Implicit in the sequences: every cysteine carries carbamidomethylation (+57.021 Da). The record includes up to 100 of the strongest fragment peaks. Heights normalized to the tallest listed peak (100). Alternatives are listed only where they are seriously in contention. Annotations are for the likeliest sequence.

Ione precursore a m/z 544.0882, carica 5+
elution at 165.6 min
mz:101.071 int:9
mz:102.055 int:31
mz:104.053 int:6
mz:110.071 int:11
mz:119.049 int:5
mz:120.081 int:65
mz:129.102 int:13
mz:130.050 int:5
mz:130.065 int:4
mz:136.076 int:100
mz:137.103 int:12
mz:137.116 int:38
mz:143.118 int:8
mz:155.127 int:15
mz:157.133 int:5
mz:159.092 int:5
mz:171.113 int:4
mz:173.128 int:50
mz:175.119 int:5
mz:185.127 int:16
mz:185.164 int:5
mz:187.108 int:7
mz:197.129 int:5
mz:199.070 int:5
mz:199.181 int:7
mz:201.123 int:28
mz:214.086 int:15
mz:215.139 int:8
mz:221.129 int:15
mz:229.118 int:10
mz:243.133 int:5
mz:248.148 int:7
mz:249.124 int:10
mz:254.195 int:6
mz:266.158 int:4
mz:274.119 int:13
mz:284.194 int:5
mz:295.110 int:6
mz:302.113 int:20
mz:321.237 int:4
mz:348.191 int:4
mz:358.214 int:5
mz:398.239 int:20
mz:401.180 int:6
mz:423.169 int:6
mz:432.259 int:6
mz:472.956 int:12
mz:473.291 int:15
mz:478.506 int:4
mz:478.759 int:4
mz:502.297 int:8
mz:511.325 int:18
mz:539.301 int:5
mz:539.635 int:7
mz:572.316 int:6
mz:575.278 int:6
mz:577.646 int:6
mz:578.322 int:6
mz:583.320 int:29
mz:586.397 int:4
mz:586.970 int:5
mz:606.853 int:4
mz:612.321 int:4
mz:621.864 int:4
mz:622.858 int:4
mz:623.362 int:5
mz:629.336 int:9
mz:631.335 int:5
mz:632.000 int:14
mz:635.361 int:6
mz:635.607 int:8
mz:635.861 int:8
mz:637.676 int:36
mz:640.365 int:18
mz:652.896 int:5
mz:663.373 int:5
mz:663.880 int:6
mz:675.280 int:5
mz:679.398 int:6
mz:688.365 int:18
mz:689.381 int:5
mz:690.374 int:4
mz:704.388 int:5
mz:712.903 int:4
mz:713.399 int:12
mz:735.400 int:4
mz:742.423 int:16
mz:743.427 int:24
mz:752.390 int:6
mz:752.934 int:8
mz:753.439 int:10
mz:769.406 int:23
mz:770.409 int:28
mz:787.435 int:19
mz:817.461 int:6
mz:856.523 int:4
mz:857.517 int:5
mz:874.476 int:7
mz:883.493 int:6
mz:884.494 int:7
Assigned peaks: y1 = 175.119; y10^2+ = 622.858; y11^2+ = 679.398; y12^2+ = 752.934; y12^3+ = 502.297; y13^2+ = 817.461; y14^2+ = 874.476; y14^3+ = 583.320; y15^3+ = 637.676; b2 = 249.124; b3 = 348.191; y6-NH3 = 742.423; a2 = 221.129; imm. Q = 101.071; imm. E = 102.055; imm. F = 120.081; imm. Y = 136.076; y10^2+ isotope = 623.362; y12^2+ isotope = 753.439
Assignment: TFVEESIYNEFLERTVEKAKQR
Match confidence: 90%
Backbone bonds with an ion: 9 of 21
Protein match: Aldehyde dehydrogenase X, mitochondrial (ALDH1B1, P30837)
Location: 325-346
Taxon: Homo sapiens
Neutral mass: 2715.405 Da
Order not fixed by the main ion series: T1-F2, E4-I7, E13-Q21

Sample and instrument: The biological source of the sample is Homo sapiens. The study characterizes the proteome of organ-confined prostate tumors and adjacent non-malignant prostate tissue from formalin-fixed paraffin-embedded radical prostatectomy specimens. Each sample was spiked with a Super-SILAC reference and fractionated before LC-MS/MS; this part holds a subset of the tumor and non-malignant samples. Sample details: material: prostate tissue (FFPE radical prostatectomy); extract: whole cell protein extract, SAX fractionated; method: Super-SILAC spike-in reference, Q Exactive. For digestion, trypsin was used. For these spectra the fragmentation method was HCD.